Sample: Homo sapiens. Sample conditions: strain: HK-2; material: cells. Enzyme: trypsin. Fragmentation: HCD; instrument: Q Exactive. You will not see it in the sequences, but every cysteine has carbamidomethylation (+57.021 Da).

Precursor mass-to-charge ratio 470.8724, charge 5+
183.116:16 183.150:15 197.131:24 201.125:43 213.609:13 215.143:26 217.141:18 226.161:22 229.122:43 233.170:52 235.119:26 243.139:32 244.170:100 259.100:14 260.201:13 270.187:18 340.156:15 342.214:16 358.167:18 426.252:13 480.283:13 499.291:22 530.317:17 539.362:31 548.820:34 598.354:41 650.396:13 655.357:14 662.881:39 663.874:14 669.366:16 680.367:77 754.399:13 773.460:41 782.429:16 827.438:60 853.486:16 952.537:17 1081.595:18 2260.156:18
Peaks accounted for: y2 at 244.170, y5 at 539.362, y5^2+ at 270.187, y7 at 773.460, y9^2+ at 499.291, y10^2+ at 548.820, y11^2+ at 598.354, y12^2+ at 662.881, b2 at 229.122, b7 at 782.429, b6-18 at 650.396, a2 at 201.125, int. PV at 197.131, int. LT at 215.143, int. LE at 243.139, int. PHPVV at 530.317
Sequences that fit:
1) LDKPLTNMLEVVSHPHPVVPK - 90%
Modified residues: none; Calculated mass: 2349.2879 Da; Precursor mass error: +16.0 ppm; Share of listed intensity explained: 51%; Backbone bonds with an ion: 9 of 20; Organism: Homo sapiens; Observed mass: 2349.326 Da; Stretches of unproven order: L1-D2, K3-N7, M8-L9, S13-H14, P15-H16, P17-V19, P20-K21